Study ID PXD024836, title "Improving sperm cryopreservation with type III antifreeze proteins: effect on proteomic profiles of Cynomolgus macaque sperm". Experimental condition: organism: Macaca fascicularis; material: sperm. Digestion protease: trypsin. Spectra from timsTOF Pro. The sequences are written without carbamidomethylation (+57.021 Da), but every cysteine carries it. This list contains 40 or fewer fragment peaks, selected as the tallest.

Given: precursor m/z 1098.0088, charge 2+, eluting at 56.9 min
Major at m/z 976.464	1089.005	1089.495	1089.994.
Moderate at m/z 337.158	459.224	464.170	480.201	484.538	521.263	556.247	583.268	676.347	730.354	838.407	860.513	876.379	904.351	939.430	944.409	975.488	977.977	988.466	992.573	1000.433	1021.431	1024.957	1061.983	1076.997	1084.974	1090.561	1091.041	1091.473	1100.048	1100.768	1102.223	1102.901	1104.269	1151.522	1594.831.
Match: QDYGLESEVAQHLAATYGDK
P(correct): 0.75
Not ruled out: something unlisted, probability 0.25
Neutral mass: 2194.003 Da
Marked peaks:
337.158: AQH internal
464.170: b4
583.268: y5
838.407: y8
904.351: b8-H2O
975.488: y9
976.464: y18++
1021.431: b9
1024.957: b19++
1089.005: precursor-H2O++
1089.495: precursor-NH3++
1089.994: precursor-NH3++ isotope